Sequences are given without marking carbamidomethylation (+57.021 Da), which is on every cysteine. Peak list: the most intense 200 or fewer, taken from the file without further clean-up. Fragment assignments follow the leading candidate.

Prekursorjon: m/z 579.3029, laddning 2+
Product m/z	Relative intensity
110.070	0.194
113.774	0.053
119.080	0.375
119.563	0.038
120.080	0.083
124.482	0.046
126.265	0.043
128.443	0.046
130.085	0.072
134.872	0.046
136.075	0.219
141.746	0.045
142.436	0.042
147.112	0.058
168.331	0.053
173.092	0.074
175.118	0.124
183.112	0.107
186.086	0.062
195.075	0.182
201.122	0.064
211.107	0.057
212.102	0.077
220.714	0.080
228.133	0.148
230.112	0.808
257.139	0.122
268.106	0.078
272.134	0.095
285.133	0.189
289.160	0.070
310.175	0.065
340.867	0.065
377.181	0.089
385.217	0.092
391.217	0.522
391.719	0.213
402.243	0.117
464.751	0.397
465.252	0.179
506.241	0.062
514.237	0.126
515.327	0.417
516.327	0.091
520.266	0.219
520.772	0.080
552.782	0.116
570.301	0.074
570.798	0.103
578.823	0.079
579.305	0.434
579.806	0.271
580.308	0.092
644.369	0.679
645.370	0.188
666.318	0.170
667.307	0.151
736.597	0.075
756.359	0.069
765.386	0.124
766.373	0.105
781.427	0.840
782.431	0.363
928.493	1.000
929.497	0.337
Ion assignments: imm H = 110.070; imm F = 120.080; y1 = 175.118; b2-18 = 212.102; internal LN = 228.133; b2 = 230.112; internal FH-28 = 257.139; y2-17 = 272.134; internal FH = 285.133; y2 = 289.160; b3 = 377.181; y3-17 = 385.217; y6(2+) = 391.217; y6(2+) 13C = 391.719; y3 = 402.243; y7(2+) = 464.751; y7(2+) 13C = 465.252; b4 = 514.237; y4 = 515.327; y4 13C = 516.327; y8-17(2+) = 520.266; y8-17(2+) 13C = 520.772; p-18(2+) = 570.301; p-18(2+) 13C = 570.798; p(2+) = 579.305; p(2+) 13C = 579.806; p(2+) 13C2 = 580.308; y5 = 644.369; y5 13C = 645.370; b6 = 756.359; y6 = 781.427; y6 13C = 782.431; y7 = 928.493; y7 13C = 929.497
Best hit: TQFHELLNR
Confidence: secure, 99%
Theoretical neutral mass: 1156.5989 Da; Backbone bonds with an ion: 7 of 8; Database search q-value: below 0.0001; Source protein: tRNA modification GTPase MnmE (mnmE, A5FGE0); Organism: Flavobacterium johnsoniae; Order not shown by the fragments: T1-Q2

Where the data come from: The sample was obtained from Flavobacterium johnsoniae UW101. Recorded for this sample: strain: UW101; material: soluble fraction; extract: SDS-PAGE gel bands, trypsin digest. The protease used was trypsin. The instrument was Orbitrap Fusion Lumos.